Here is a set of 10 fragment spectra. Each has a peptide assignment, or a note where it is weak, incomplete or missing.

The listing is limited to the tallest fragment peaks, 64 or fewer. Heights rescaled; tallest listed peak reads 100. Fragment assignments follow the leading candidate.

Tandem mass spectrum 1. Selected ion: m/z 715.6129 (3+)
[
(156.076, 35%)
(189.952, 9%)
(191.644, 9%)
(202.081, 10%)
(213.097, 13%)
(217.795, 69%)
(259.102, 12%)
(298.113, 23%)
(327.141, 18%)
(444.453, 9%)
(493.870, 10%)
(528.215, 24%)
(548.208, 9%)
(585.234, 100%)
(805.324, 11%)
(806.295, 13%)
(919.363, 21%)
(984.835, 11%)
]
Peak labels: no assignments
Putative IDs: not identified

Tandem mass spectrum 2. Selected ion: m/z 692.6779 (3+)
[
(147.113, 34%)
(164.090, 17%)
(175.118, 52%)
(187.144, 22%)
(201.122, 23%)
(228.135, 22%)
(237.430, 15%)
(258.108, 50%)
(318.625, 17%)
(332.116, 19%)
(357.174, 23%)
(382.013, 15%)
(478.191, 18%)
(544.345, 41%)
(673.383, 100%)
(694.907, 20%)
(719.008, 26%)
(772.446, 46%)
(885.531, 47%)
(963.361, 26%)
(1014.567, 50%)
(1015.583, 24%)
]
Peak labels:
y1: 175.118
b3: 258.108
b4: 357.174
y4: 544.345
y5: 673.383
y6: 772.446
y7: 885.531
b9: 963.361
y8: 1014.567
Putative IDs:
* ADAVQDSEM(+15.99)VELVELE(+14.02)IR - 80%

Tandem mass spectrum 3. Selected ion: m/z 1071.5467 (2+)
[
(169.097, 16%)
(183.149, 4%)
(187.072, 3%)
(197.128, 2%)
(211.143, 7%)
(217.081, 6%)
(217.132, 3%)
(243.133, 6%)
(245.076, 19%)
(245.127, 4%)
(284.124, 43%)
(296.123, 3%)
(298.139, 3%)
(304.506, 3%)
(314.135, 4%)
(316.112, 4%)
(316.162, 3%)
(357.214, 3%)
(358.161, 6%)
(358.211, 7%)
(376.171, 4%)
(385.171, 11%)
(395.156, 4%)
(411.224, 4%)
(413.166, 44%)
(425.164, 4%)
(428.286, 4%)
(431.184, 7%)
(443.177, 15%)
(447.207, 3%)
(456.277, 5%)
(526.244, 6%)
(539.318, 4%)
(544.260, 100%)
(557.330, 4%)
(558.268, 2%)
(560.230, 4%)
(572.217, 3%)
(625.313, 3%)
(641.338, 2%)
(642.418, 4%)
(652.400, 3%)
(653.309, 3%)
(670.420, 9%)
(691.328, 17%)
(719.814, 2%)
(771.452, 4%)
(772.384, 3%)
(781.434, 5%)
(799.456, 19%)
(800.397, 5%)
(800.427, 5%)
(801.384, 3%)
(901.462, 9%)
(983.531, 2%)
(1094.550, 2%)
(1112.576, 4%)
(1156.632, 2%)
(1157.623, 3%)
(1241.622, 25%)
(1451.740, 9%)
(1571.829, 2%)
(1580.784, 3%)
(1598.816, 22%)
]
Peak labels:
int. PA: 169.097
int. PL-CO: 183.149
int. AD: 187.072
int. PL: 211.143
int. SE: 217.081
int. FP-CO: 217.132
y2-H2O: 243.133
int. DE: 245.076
int. FP: 245.127
int. PAD: 284.124
int. EPS-H2O: 296.123
int. EPS: 314.135
int. ADE: 316.112
int. FPA: 316.162
b3: 357.214
y3-H2O: 358.161
int. PLF: 358.211
y3: 376.171
int. PADE: 413.166
a4: 428.286
int. EPSE: 443.177
y4: 447.207
b4: 456.277
y5-H2O: 526.244
b5-H2O: 539.318
y5: 544.260
b5: 557.330
a6: 642.418
b6-H2O: 652.400
int. PSEEPL: 653.309
b6: 670.420
y6: 691.328
b7-H2O: 781.434
b7: 799.456
y8: 901.462
b9: 983.531
b10: 1112.576
b11: 1241.622
b13: 1451.740
b14: 1598.816
Putative IDs:
* KLDVTIEPSEEPLFPADEL - 99%
Share of listed intensity explained: 84% | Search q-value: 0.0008 | Specificity: one end was not made by the enzyme | Order not shown by the fragments: K1-D3, P8-S9, P12-L13, D17-L19

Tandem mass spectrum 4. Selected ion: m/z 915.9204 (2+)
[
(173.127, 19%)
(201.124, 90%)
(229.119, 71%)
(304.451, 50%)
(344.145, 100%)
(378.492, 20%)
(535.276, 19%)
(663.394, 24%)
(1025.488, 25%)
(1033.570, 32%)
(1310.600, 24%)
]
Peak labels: no assignments
Putative IDs: no confident match

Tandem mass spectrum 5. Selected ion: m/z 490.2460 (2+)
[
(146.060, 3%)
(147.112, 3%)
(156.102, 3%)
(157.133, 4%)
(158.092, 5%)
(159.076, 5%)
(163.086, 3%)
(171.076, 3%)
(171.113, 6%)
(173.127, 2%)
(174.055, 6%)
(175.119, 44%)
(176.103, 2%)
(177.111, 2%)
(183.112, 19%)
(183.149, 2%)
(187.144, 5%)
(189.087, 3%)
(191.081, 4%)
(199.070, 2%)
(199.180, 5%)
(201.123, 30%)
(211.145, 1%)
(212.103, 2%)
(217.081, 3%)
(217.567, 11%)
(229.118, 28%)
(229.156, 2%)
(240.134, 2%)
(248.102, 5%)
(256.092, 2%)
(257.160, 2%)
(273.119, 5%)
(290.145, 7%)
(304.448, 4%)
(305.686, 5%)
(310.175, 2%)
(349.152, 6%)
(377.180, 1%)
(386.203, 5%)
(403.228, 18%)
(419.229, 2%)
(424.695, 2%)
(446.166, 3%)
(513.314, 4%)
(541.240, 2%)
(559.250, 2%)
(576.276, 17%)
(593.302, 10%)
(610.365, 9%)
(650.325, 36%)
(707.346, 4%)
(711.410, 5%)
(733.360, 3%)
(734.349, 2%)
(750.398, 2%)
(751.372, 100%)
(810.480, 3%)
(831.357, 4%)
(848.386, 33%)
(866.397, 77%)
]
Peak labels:
y1-NH3: 158.092
int. TG: 159.076
y1: 175.119
int. DT-CO: 189.087
int. DT-H2O: 199.070
a2: 201.123
int. DT: 217.081
b2: 229.118
int. GW(+3.99): 248.102
y2-NH3: 273.119
y2: 290.145
int. TGW(+3.99): 349.152
y3-NH3: 386.203
y3: 403.228
y7-H2O++: 424.695
b5-H2O: 559.250
y4-NH3: 576.276
y4: 593.302
y5: 650.325
y6-H2O: 733.360
y6-NH3: 734.349
y6: 751.372
y7-H2O: 848.386
y7: 866.397
Putative IDs:
* IDTGW(+3.99)LDR - 90%
Share of listed intensity explained: 76% | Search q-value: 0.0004 | Order not shown by the fragments: none

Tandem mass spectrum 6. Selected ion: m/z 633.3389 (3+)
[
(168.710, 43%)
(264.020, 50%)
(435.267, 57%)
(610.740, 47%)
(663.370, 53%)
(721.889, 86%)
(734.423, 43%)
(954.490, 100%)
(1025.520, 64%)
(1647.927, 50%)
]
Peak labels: no assignments
Putative IDs: no reliable match

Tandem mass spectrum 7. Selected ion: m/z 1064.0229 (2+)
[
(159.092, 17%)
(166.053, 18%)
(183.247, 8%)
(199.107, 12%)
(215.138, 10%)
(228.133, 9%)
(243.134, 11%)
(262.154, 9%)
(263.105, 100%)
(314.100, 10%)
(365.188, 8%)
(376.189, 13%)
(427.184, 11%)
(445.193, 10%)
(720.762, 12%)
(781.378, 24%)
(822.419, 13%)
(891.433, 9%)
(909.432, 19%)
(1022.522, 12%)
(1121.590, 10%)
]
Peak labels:
imm W: 159.092
y1: 166.053
y2-CH4SO: 199.107
a2: 215.138
int. VQ: 228.133
b2: 243.134
y2: 263.105
y3: 376.189
b4-H2O: 427.184
b4: 445.193
Putative IDs:
* LEDSLWVSLTDQHVQLPM(+15.99) - 90%
Share of listed intensity explained: 61% | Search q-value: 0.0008 | Specificity: one end was not made by the enzyme | Order not shown by the fragments: L1-E2, D3-S4, L5-Q15

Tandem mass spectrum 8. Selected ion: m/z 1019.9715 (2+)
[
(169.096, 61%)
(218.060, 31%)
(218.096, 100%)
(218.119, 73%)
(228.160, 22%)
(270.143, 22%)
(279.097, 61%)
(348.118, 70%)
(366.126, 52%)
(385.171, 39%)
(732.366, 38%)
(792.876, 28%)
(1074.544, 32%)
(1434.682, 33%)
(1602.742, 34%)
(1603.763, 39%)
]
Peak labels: no assignments
Putative IDs: none found

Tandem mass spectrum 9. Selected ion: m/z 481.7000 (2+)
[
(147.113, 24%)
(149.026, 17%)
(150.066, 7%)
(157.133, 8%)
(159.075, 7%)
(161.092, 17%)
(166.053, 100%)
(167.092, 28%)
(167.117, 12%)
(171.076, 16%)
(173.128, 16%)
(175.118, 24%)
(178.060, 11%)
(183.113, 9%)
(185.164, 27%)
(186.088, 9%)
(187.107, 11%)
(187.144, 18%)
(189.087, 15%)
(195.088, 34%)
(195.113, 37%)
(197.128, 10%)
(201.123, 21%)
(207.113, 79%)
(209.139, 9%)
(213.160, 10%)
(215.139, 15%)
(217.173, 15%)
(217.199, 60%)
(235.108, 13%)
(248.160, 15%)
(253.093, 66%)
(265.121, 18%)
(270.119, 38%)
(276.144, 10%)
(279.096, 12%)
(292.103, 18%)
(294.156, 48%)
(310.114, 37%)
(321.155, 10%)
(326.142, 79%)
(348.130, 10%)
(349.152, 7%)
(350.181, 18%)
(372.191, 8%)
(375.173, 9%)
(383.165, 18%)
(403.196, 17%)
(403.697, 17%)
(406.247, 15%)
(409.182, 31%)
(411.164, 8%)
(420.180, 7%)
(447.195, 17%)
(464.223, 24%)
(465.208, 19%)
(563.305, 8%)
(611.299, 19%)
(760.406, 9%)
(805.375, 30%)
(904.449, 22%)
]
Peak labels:
y1: 166.053
y2-CH4SO: 201.123
a2: 207.113
b2: 235.108
y2: 265.121
a4: 321.155
b4: 349.152
b5: 420.180
Putative IDs:
* AYGGAYDVM(+15.99) - 80%

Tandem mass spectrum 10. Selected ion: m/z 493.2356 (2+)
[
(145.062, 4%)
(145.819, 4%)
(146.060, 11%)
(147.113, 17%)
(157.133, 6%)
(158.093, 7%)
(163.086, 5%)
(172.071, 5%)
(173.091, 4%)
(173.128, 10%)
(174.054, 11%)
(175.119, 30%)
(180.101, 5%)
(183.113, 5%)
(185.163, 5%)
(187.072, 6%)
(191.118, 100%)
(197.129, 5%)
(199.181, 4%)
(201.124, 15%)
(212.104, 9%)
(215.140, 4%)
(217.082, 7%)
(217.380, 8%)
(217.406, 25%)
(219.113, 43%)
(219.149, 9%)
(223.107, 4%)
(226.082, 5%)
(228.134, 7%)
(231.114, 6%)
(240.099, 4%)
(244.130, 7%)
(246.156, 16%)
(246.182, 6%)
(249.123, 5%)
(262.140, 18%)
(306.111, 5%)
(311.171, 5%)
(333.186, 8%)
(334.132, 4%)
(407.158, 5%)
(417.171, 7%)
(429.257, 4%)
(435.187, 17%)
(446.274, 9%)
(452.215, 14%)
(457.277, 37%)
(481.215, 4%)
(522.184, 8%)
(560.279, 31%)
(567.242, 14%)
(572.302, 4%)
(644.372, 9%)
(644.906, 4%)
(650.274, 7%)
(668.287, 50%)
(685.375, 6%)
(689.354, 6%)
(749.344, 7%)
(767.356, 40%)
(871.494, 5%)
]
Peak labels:
y1: 147.113
int. VT-CO: 173.128
int. VT-H2O: 183.113
a2: 191.118
int. VT: 201.124
int. TD: 217.082
b2: 219.113
y2-H2O: 244.130
y2: 262.140
int. DW(+3.99): 306.111
int. TDW(+3.99): 407.158
y3-NH3: 435.187
y3: 452.215
int. TDW(+3.99)D: 522.184
y4: 567.242
y5-H2O: 650.274
y5: 668.287
y6-H2O: 749.344
y6: 767.356
Putative IDs:
* AFVTDW(+3.99)DK - 90%
Share of listed intensity explained: 52% | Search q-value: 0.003 | Order not shown by the fragments: A1-F2

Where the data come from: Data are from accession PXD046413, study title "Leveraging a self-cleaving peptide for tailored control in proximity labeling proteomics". Taxonomy: Homo sapiens. Digestion of the proteins employed trypsin. The instrument in this experiment was Q Exactive HF. Fragment m/z values are singly charged equivalents where a charge could be assigned, and as recorded otherwise.